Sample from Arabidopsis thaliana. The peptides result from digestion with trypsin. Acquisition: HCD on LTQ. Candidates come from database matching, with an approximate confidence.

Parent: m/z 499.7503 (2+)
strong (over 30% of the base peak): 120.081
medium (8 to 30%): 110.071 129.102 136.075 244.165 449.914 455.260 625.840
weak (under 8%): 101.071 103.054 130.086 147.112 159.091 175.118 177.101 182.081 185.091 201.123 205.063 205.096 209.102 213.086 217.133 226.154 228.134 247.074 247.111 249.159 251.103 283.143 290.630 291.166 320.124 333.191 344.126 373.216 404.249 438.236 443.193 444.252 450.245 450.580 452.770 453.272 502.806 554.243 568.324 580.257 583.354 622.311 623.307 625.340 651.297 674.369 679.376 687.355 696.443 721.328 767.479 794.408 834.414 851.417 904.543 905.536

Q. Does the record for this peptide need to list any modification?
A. No modifications to list.

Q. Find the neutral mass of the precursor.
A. The m/z less the proton mass (1.00728), all multiplied by 2, is 997.486 Da.

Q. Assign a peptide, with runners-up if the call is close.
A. FGDFQLGSK (secure)

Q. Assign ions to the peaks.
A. 120.081 is imm F; 129.102 is y(1)-H2O; 851.417 is y(8); 147.112 is y(1); 205.096 is b(2); 794.408 is y(7); 291.166 is y(3); 177.101 is a(2); 130.086 is y(1)-NH3; 679.376 is y(6); 404.249 is y(4); 101.071 is imm Q; 320.124 is b(3)
Probable second peptide in the scan: FPDMVHALKPNPK [z=3] - 244.165 is y(2); 455.260 is y(4); 583.354 is y(5); 696.443 is y(6); 767.479 is y(7)